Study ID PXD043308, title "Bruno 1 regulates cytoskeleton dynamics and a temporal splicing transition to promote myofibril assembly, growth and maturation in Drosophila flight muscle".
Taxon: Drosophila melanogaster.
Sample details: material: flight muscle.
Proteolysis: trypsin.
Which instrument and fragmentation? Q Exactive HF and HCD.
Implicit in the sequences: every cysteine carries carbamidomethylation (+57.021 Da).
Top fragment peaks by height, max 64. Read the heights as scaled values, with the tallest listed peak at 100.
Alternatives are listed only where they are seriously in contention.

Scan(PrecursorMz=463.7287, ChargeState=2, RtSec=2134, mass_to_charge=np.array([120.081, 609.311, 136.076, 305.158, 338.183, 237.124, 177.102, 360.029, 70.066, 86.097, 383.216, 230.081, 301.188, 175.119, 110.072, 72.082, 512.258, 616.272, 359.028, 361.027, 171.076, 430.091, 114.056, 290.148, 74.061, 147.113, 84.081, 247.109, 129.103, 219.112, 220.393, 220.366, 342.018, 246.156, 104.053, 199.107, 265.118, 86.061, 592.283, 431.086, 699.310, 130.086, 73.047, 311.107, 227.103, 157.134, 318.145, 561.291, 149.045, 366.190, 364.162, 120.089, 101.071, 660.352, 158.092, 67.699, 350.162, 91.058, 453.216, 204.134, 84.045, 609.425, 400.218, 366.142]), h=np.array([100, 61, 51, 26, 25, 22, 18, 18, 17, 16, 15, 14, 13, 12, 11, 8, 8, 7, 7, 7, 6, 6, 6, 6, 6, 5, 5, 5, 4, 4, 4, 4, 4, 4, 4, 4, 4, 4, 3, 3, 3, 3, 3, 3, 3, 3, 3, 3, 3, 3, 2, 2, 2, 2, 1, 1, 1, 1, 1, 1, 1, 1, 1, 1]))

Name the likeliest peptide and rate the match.
(ac)-AGFPEHAR (confidence 0.99)

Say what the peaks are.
{"70.066": "P immonium", "84.045": "E-H2O immonium", "86.061": "a1", "110.072": "H immonium", "114.056": "b1", "120.081": "F immonium", "158.092": "y1-NH3", "171.076": "b2", "175.119": "y1", "199.107": "int PE-CO", "227.103": "int PE", "246.156": "y2", "290.148": "a3", "305.158": "y5++", "318.145": "b3", "364.162": "int PEH", "366.190": "y3-NH3", "383.216": "y3", "512.258": "y4", "592.283": "y5-NH3", "609.311": "y5"}